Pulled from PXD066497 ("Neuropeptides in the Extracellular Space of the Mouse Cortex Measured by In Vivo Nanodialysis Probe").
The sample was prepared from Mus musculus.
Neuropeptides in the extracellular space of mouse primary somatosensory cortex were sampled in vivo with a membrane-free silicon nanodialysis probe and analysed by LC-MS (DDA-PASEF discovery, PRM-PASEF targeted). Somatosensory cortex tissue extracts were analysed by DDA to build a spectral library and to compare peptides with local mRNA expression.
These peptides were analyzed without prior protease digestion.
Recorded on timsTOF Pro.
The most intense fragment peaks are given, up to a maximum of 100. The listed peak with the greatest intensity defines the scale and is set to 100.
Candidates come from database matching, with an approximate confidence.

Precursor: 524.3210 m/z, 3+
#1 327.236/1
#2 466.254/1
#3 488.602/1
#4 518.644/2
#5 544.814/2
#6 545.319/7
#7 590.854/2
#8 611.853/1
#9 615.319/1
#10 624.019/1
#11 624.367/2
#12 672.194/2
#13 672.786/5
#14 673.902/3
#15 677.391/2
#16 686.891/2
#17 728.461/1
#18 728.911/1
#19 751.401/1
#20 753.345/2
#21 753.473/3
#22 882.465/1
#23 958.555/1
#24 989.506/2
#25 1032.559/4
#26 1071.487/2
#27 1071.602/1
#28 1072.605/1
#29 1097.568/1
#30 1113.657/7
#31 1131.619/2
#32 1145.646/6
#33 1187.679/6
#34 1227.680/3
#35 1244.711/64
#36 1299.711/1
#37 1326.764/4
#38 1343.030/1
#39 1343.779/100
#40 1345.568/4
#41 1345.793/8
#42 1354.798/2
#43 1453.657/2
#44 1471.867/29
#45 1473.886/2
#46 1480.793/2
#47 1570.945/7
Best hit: VKVGVNGFGRIGRLV (strong)
Mods: none; Elemental formula: C71H123N23O17; Monoisotopic mass: 1569.9467 Da; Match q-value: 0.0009
Annotated peaks:
* 327.24 = b(3)
* 518.64 = prec-NH3+++
* 544.81 = y(10)++
* 1071.60 = y(10)-NH3
* 1072.61 = y(10)-NH3 13C
* 1187.68 = y(11)
* 1227.68 = y(12)-NH3
* 1244.71 = y(12)
* 1343.78 = y(13)
* 1471.87 = y(14)
* 1570.95 = prec